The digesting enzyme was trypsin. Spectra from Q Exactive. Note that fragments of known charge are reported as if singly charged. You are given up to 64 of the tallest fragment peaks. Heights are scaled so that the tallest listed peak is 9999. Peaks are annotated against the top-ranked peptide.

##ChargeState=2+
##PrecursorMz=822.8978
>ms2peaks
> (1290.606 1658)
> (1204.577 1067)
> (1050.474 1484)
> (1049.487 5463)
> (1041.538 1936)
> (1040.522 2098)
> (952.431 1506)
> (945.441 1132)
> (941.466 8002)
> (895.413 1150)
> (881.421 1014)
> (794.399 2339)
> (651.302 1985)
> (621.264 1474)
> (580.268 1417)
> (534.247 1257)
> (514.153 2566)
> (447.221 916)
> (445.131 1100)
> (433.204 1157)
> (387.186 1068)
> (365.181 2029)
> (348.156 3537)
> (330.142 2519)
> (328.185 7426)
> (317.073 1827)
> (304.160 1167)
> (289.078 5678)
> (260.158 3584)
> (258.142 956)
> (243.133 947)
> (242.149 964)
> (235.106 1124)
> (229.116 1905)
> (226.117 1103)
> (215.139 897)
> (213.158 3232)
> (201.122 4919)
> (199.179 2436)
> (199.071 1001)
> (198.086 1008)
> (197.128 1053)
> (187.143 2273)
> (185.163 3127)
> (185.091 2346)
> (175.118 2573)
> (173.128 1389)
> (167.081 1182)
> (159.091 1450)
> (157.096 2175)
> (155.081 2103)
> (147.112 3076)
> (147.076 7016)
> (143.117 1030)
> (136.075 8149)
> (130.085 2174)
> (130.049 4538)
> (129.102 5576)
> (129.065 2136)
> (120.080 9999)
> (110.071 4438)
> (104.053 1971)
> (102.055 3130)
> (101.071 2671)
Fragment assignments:
  175.118 y1 +R
  304.160 y2 +E
  433.204 y3 +E
  580.268 y4 +F
  794.399 y6 +TL
  941.466 y7 +F
  1040.522 y8 +V
  1290.606 y10 +SY
  129.065 b2 +AG
  952.431 b9
  101.071 a2
  330.142 int. PSY-H2O
  348.156 int. PSY
  447.221 int. PSYV
  102.055 immonium E
  120.080 immonium F
  136.075 immonium Y
Shortlist: {"AGEPSYVFTLFEER": "99%"}
Mods: none
Molecular formula: C76H109N17O24
Calculated monoisotopic mass: 1643.7831 Da
Precursor mass error: -1.3 ppm
Share of listed intensity explained: 33%
Backbone bonds with an ion: 10 of 13
Measured neutral mass: 1643.781 Da
Order not fixed by the main ion series: A1-G2, E3-P4, S5-Y6